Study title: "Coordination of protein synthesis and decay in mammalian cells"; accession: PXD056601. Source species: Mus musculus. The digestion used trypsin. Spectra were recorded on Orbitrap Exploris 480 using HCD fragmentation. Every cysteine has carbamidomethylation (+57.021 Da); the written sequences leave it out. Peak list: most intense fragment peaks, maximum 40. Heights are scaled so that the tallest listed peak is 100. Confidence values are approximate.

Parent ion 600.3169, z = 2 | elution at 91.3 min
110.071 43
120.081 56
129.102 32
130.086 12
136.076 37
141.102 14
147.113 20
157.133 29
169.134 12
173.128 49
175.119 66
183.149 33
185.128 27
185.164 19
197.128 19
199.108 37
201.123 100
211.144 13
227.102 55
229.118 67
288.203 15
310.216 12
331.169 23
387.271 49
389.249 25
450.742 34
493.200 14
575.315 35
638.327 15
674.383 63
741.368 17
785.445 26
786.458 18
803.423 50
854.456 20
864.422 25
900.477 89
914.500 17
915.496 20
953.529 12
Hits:
- DLAPEVADTLR 0.99
Calculated mass: 1198.6194 Da | Mass error: -0.1 ppm | Bonds covered: 8 of 10 | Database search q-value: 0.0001 | Source protein: DNA-directed RNA polymerase I subunit RPA2 (Polr1b, P70700)
What each peak is:
* 201.123 = a2+
* 900.477 = y8+
* 229.118 = b2+
* 175.119 = y1+
* 674.383 = y6+
* 227.102 = int PE
* 803.423 = y7+
* 199.108 = int PE-CO
* 575.315 = y5+
* 450.742 = y8++
* 157.133 = int LA-CO
* 185.128 = int LA
* 389.249 = y3+
* 288.203 = y2+